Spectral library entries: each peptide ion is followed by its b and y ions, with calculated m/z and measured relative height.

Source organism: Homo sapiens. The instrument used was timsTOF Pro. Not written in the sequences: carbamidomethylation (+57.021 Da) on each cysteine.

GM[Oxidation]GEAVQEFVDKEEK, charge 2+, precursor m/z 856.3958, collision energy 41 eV
205.064 [28] = b2 / 276.155 [54] = y2 / 391.128 [62] = b4 / 405.198 [41] = y3 / 462.165 [51] = b5 / 533.293 [66] = y4 / 561.234 [38] = b6 / 648.320 [100] = y5
689.292 [38] = b7 / 747.388 [67] = y6 / 818.335 [36] = b8 / 894.457 [97] = y7 / 965.403 [37] = b9 / 1023.499 [55] = y8 / 1064.472 [59] = b10 / 1151.558 [53] = y9
1250.626 [10] = y10 / 1321.663 [41] = y11

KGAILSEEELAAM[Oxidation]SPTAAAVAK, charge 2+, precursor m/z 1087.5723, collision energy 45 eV
317.218 [62] = y3 / 370.245 [92] = b4 / 459.293 [59] = y5 / 483.329 [100] = b5 / 530.330 [93] = y6 / 631.377 [30] = y7 / 699.404 [34] = b7 / 728.430 [80] = y8
815.462 [77] = y9 / 828.446 [30] = b8 / 957.489 [65] = b9 / 962.498 [20] = y10 / 1033.535 [56] = y11 / 1070.573 [68] = b10 / 1104.572 [82] = y12 / 1141.610 [32] = b11
1212.647 [90] = b12 / 1217.656 [68] = y13 / 1475.741 [14] = y15

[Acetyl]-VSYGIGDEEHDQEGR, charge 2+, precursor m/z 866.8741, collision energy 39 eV
229.118 [41] = b2 / 232.140 [43] = y2 / 361.183 [26] = y3 / 392.182 [13] = b3 / 449.203 [100] = b4 / 489.242 [77] = y4 / 562.287 [27] = b5 / 604.269 [28] = y5
619.309 [29] = b6 / 734.336 [31] = b7 / 741.327 [50] = y6 / 863.378 [32] = b8 / 870.370 [32] = y7 / 992.421 [14] = b9 / 999.413 [27] = y8 / 1114.440 [26] = y9
1129.480 [6] = b10 / 1171.461 [20] = y10 / 1244.507 [14] = b11 / 1284.545 [14] = y11 / 1341.567 [33] = y12 / 1504.630 [12] = y13

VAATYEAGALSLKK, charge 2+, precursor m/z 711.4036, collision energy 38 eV
275.208 [37] = y2 / 388.292 [100] = y3 / 475.324 [57] = y4 / 588.408 [33] = y5 / 635.304 [95] = b6 / 659.445 [41] = y6 / 716.466 [99] = y7 / 763.362 [89] = b8
787.504 [44] = y8 / 916.546 [70] = y9 / 1079.609 [34] = y10 / 1180.657 [15] = y11 / 1251.694 [30] = y12

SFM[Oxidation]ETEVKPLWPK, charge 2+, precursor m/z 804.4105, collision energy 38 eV
244.166 [58] = y2 / 382.143 [47] = b3 / 430.245 [100] = y3 / 511.186 [65] = b4 / 543.329 [39] = y4 / 612.233 [40] = b5 / 640.382 [44] = y5 / 741.276 [12] = b6
768.477 [56] = y6 / 840.344 [46] = b7 / 867.545 [15] = y7 / 1065.492 [26] = b9 / 1097.635 [79] = y9 / 1226.678 [34] = y10 / 1364.656 [12] = b11

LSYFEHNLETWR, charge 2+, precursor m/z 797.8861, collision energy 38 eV
361.198 [24] = y2 / 364.187 [81] = b3 / 462.246 [86] = y3 / 511.255 [54] = b4 / 591.289 [94] = y4 / 640.298 [79] = b5 / 704.373 [59] = y5 / 777.357 [53] = b6
818.416 [100] = y6 / 891.400 [45] = b7 / 955.474 [75] = y7 / 1004.484 [38] = b8 / 1084.517 [39] = y8 / 1133.526 [64] = b9 / 1231.585 [81] = y9 / 1420.653 [10] = b11
1481.681 [46] = y11

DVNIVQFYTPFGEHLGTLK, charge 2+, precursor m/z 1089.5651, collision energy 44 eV
260.197 [31] = y2 / 329.146 [74] = b3 / 442.230 [63] = b4 / 531.350 [74] = y5 / 541.298 [67] = b5 / 669.357 [100] = b6 / 816.425 [30] = b7 / 1080.536 [64] = b9
1098.594 [22] = y10 / 1362.705 [48] = y12 / 1509.774 [34] = y13

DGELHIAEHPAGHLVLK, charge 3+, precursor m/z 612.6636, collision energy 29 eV
260.197 [67] = y2 / 302.098 [51] = b3 / 415.182 [24] = b4 / 417.763 [100] = y8^2 / 486.293 [43] = y9^2 / 501.736 [95] = b9^2 / 552.241 [15] = b5 / 585.781 [44] = b11^2
586.333 [61] = y11^2 / 609.408 [70] = y5 / 614.291 [50] = b12^2 / 642.875 [42] = y12^2 / 665.325 [40] = b6 / 666.430 [58] = y6 / 682.821 [61] = b13^2 / 711.404 [87] = y13^2
736.362 [41] = b7 / 737.467 [27] = y7 / 739.363 [39] = b14^2 / 767.946 [67] = y14^2 / 788.897 [38] = b15^2 / 832.468 [38] = y15^2 / 834.520 [40] = y8 / 845.439 [51] = b16^2
865.405 [45] = b8 / 971.578 [38] = y9 / 1002.464 [33] = b9 / 1171.658 [26] = y11 / 1364.634 [42] = b13

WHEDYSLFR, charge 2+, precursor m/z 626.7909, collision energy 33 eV
322.187 [50] = y2 / 324.146 [69] = b2 / 435.271 [43] = y3 / 453.188 [11] = b3 / 522.303 [61] = y4 / 568.215 [58] = b4 / 685.367 [70] = y5 / 731.278 [50] = b5
800.394 [45] = y6 / 929.436 [100] = y7 / 931.394 [21] = b7 / 1066.495 [42] = y8

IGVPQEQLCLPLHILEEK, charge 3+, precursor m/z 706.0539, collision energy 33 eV
270.181 [36] = b3 / 276.155 [27] = y2 / 316.187 [27] = y5^2 / 367.234 [8] = b4 / 384.716 [34] = y6^2 / 405.198 [28] = y3 / 441.258 [19] = y7^2 / 489.785 [40] = y8^2
495.293 [10] = b5 / 518.282 [38] = y4 / 546.327 [23] = y9^2 / 624.335 [25] = b6 / 626.342 [29] = y10^2 / 631.366 [31] = y5 / 682.884 [18] = y11^2 / 746.913 [25] = y12^2
752.394 [21] = b7 / 768.425 [28] = y6 / 811.435 [12] = y13^2 / 865.478 [4] = b8 / 875.464 [21] = y14^2 / 881.509 [19] = y7 / 921.003 [35] = b16^2 / 923.990 [100] = y15^2
973.524 [20] = y16^2 / 978.562 [45] = y8 / 1002.035 [28] = y17^2 / 1025.508 [4] = b9 / 1091.646 [22] = y9 / 1138.593 [10] = b10 / 1251.677 [4] = y10 / 1364.761 [16] = y11

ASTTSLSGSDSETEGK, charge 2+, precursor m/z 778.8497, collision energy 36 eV
361.172 [71] = b4 / 434.225 [43] = y4 / 561.288 [40] = b6 / 563.267 [10] = y5 / 650.299 [26] = y6 / 705.341 [52] = b8 / 765.326 [58] = y7 / 852.358 [52] = y8
909.380 [22] = y9 / 996.412 [100] = y10 / 1109.496 [60] = y11 / 1196.528 [16] = y12 / 1224.523 [29] = b13 / 1297.575 [18] = y13

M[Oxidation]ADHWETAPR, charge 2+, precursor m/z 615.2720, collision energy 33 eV
444.257 [100] = y4 / 471.166 [49] = b4 / 573.299 [51] = y5 / 657.245 [46] = b5 / 759.378 [65] = y6 / 786.288 [21] = b6 / 896.437 [26] = y7 / 1011.464 [45] = y8
1082.501 [26] = y9